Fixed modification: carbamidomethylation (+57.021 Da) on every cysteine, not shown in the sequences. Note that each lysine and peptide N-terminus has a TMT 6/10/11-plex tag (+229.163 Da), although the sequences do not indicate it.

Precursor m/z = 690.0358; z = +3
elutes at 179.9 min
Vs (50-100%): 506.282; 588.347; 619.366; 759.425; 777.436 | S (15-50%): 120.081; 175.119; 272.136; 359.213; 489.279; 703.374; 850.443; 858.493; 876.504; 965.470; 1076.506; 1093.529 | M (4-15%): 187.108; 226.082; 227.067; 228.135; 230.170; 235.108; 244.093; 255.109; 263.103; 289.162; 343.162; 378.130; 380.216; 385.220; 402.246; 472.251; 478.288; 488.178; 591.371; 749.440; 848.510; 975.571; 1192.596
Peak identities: y1 +R = 175.119, y2 +N = 289.162, y3 +L = 402.246, y4 +S = 489.279, y5 +V = 588.347, y6 +D = 703.374, y7 +F = 850.443, y8 +D = 965.470, y9 +Q = 1093.529, y10 +V = 1192.596, b1 +E = 359.213, b2 +F = 506.282, b3 +L = 619.366, b5 +AS = 777.436, b6 +V = 876.504, b7 +V = 975.571, y2-NH3 = 272.136, y3-NH3 = 385.220, y4-NH3 = 472.251, y9-NH3 = 1076.506, b5-H2O = 759.425, b6-H2O = 858.493, a2 = 478.288, a3 = 591.371, a5 = 749.440, a6 = 848.510, SV internal = 187.108, VQ internal = 228.135, DF-CO internal = 235.108, QD internal = 244.093, DF internal = 263.103, VQD internal = 343.162, DFD internal = 378.130, immonium F = 120.081, intact tag = 230.170
Candidate: EFLASVVQDFDVSLNR (99%)
Modified residues: only the fixed ones
Elemental formula: C90[13C]4H147N22[15N]O29
Monoisotopic mass: 2067.0840 Da
Mass error: +0.8 ppm
Matched intensity: 96%
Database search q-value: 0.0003
Protein: Collagen alpha-6(VI) chain (COL6A6, A6NMZ7)
Position in protein: 1021-1036

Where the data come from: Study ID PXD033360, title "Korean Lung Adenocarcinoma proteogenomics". Organism(s): Homo sapiens. The sample: material: lung tissue; clinical group: never-smoker lung adenocarcinoma without EGFR or ALK alteration; extract: tryptic peptides, high-pH reversed-phase fraction, global proteome; fraction: 8. The peptides come from proteins digested with trypsin. Spectra were acquired by HCD fragmentation; the instrument was Q Exactive.